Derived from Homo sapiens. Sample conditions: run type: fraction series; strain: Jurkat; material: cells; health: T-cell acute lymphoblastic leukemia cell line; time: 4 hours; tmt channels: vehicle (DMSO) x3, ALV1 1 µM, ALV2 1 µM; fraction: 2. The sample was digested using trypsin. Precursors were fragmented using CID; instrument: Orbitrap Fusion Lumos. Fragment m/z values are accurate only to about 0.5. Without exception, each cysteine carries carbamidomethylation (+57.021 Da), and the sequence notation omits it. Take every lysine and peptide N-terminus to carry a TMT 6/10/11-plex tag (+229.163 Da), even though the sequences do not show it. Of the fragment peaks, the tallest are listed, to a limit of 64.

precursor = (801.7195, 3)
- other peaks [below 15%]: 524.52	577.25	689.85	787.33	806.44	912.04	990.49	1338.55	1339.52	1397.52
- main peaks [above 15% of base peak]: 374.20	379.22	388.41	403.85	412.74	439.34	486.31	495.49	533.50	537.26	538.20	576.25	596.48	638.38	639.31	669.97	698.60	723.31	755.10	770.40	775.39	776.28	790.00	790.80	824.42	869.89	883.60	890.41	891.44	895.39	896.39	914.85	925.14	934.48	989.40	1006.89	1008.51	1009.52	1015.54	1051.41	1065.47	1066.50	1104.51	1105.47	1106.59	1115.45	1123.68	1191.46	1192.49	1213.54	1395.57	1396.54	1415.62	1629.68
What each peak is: 374.20 y3 or b2 | 388.41 y6^2 | 412.74 b6^2 | 495.49 y8^2 | 537.26 y4 | 538.20 y4+i | 576.25 b4 | 577.25 b4+i | 596.48 y10^2 | 638.38 y5 | 639.31 y5+i | 669.97 y11^2 | 698.60 y12^2 | 723.31 b5 | 755.10 y13^2 | 775.39 y6 | 776.28 y6+i | 824.42 b6 | 883.60 b15^2 | 890.41 y7 | 891.44 y7+i | 895.39 b7 | 896.39 b7+i | 914.85 y16^2 | 925.14 b16-H2O^2 | 989.40 y8 | 1008.51 b8 | 1009.52 b8+i | 1015.54 y18^2 or b17^2 | 1051.41 b18^2 | 1065.47 b9 | 1104.51 y9 | 1115.45 b19^2 | 1191.46 y10 | 1338.55 y11 | 1339.52 y11+i | 1395.57 y12
ID: SGSDFTALGFSDVDHTYAQR 0.99
Modified residues: only the fixed ones | Mass error: +1.0 ppm | Protein: Muskelin (MKLN1, Q9UL63) | Protein's organism: Homo sapiens